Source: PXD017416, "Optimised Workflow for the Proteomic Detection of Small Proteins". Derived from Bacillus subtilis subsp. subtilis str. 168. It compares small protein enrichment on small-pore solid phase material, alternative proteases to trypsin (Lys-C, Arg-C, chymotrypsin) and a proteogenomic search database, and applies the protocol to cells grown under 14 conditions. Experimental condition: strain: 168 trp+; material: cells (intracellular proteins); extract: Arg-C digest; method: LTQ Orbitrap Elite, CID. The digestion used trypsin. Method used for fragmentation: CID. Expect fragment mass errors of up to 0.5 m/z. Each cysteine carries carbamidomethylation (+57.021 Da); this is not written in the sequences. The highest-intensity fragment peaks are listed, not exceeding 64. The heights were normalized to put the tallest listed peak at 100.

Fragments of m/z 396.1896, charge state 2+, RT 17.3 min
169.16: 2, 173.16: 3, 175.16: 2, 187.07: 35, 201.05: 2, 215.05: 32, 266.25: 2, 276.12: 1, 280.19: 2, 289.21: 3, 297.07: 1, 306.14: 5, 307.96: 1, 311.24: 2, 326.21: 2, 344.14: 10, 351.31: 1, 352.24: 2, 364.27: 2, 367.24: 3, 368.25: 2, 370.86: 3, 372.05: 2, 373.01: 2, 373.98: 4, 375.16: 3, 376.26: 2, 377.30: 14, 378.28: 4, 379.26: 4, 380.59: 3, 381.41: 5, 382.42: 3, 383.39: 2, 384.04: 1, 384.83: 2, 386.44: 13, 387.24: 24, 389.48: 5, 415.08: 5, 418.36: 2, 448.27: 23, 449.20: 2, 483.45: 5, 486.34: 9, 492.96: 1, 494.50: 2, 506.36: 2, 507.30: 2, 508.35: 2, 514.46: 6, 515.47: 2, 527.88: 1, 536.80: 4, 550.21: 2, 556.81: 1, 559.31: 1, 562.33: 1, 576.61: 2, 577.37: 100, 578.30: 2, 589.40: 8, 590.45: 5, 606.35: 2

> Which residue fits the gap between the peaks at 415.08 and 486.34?
Gap: 71.26 | Match: alanine (A) | Residue mass: 71.04

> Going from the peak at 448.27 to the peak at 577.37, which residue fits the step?
The spacing comes out at 129.10. That corresponds to glutamate (E), residue mass 129.04.

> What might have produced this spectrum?
  DVEAAMR 0.98

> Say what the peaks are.
577.37 (y5); 187.07 (a2); 215.05 (b2); 387.24 (prec-H2O^2+); 448.27 (y4); 377.30 (y3); 344.14 (b3); 486.34 (b5); 415.08 (b4); 306.14 (y2); 378.28 (y3 isotope); 326.21 (b3-H2O); 578.30 (y5 isotope); 449.20 (y4 isotope)

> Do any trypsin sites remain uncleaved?
Zero.

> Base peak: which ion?
m/z 577.37 corresponds to y5, i.e. the last 5 residues (EAAMR), charge 1+.

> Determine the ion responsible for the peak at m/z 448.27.
The signal at m/z 448.27 is annotated y4: the last 4 residues (AAMR), charge 1+.